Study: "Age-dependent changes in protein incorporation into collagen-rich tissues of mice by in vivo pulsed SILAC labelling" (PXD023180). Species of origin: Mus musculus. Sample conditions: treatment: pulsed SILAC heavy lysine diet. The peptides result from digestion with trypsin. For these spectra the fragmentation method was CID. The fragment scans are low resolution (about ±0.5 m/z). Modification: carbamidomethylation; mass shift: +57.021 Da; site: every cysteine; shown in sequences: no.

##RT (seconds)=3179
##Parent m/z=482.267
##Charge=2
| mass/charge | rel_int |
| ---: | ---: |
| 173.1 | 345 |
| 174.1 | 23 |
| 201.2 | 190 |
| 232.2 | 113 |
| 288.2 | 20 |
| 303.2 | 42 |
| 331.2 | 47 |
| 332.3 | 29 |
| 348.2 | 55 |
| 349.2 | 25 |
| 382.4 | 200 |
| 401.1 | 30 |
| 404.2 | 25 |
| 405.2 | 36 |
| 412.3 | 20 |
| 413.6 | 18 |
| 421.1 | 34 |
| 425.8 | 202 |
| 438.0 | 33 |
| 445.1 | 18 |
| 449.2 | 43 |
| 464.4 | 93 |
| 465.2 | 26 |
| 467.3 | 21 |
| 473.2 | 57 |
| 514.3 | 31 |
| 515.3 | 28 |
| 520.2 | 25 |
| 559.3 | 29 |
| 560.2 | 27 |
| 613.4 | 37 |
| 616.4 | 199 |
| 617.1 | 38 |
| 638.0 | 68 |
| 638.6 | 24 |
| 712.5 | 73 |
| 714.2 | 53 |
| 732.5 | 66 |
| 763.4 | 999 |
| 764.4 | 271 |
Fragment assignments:
232.2 y2+ +GR
331.2 y3+ +V
559.3 y5+ +N(+0.98)L
616.4 y6+ +G
763.4 y7+ +F
382.4 y7++
201.2 b2+ +SI
348.2 b3+ +F
405.2 b4+ +G
520.2 b5+ +N(+0.98)
732.5 b7+ +LV
173.1 a2+
764.4 y7+ isotope
ID: SIFGN(+0.98)LVGR (prob. 0.95)
Modifications: deamidation on N5
Calculated monoisotopic mass: 962.5185 Da
Explained intensity: 69%
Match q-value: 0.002
Source protein: Keratin, type II cytoskeletal 1b (Krt77, Q6IFZ6)
Neutral mass: 962.519 Da